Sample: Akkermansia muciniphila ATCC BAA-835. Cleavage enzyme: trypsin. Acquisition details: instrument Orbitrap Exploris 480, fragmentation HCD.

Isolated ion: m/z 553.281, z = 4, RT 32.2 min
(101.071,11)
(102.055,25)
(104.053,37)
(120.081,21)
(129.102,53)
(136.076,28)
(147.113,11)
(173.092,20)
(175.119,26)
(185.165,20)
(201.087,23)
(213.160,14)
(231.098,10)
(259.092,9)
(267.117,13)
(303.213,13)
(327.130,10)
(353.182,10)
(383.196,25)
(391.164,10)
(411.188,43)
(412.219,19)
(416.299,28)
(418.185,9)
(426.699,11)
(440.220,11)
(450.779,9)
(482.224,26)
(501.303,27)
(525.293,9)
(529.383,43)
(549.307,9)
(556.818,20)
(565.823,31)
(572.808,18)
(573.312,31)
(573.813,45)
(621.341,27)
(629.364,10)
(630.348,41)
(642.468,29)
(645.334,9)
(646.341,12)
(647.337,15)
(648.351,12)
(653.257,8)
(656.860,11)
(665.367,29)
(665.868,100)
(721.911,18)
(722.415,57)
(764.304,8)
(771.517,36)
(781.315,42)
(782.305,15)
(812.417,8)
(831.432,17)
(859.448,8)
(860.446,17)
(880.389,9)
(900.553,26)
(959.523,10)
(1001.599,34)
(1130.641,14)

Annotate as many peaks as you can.
y1 +R (175.119); y2 +K (303.213); y3 +L (416.299); y4 +I (529.383); y5 +I (642.468); y6 +E (771.517); y7 +E (900.553); y7++ (450.779); y8 +T (1001.599); y8++ (501.303); y9 +E (1130.641); y9++ (565.823); y10++ +E (630.348); y11++ +A (665.868); b5 (653.257); b5++ (327.130); b6 +Q (781.315); b6++ (391.164); b7 +V (880.389); y9-H2O++ (556.818); y10-H2O++ (621.341); y11-H2O++ (656.860); a2 (267.117); int(AE-CO) (173.092); int(AE) (201.087); int(ET) (231.098); int(EE) (259.092); immonium Q (101.071); immonium E (102.055); immonium M (104.053); immonium Y (136.076)

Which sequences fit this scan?
MYKDDQVAEETEEIILKR
How sure: very strong, 99%

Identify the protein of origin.
HlyD family efflux transporter periplasmic adaptor subunit (Amuc_0694, B2UPZ6), residues 165 to 182.

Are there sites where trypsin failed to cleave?
Missed cleavage count: 2; located after K3 and K17.

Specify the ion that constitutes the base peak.
m/z 665.868 corresponds to y11++, i.e. the last 11 residues (AEETEEIILKR), charge 2+.

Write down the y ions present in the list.
y1, y2, y3, y4, y5, y6, y7, y8, y9, y10 and y11.